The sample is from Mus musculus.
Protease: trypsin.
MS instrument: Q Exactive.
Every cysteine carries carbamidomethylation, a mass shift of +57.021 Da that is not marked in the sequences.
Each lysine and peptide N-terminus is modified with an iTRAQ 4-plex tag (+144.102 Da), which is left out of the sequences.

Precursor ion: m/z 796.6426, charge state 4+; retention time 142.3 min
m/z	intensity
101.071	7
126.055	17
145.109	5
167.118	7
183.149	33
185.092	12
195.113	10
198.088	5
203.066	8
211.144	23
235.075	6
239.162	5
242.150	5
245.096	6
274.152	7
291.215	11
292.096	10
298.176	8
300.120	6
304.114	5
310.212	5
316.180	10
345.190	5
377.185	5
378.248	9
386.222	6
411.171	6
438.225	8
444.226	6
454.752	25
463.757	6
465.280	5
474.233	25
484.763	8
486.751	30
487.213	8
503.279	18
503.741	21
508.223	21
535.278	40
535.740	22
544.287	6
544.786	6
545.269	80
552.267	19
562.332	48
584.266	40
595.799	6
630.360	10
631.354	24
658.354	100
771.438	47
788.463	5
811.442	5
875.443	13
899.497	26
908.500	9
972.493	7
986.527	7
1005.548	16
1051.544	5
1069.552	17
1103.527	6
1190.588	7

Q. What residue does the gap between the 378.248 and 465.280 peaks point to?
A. A residue mass of 87.032, that of serine (S), matches the observed gap of 87.032.

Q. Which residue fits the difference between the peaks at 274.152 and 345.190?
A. Observed 71.038, residue mass 71.037, matched to alanine (A).

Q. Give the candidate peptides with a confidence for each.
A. EAEALLQSM[+15.9949]GLTTDSPIVPPPM[+15.9949]S[+79.9663]PSSK
Conf.: 99%

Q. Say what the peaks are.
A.
101.071: immonium Q
145.109: whole tag
167.118: internal PP-CO
183.149: internal PI-CO
185.092: internal SP
195.113: internal PP
203.066: internal DS
211.144: internal PI
235.075: internal SM[+15.9949]
242.150: internal LQ
245.096: internal PM[+15.9949]
274.152: b1
291.215: y1
292.096: internal SM[+15.9949]G
298.176: internal SPI
300.120: internal DSP
304.114: internal TDS
310.212: internal PIV
316.180: y5-H3PO4^2
345.190: b2
378.248: y2
438.225: y7-H3PO4^2
465.280: y3
474.233: b3
486.751: y8-H3PO4^2
487.213: y7^2
503.741: y8-CH4SO^2
535.278: y9-H3PO4^2
535.740: y8^2
545.269: b4
552.267: y9-CH4SO^2
562.332: y4
584.266: y9^2
630.360: a5
631.354: y5-H3PO4
658.354: b5
771.438: b6
875.443: y7-H3PO4
899.497: b7
972.493: y8-H3PO4
986.527: b8
1069.552: y9-H3PO4
1103.527: y9-CH4SO
1190.588: b10

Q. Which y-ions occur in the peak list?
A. y1, y2, y3, y4, y7, y8 and y9.

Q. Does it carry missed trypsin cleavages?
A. The peptide contains none.

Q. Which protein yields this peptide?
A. Cytoplasmic dynein 1 intermediate chain 2 (Dync1i2, O88487), residues 59 to 85.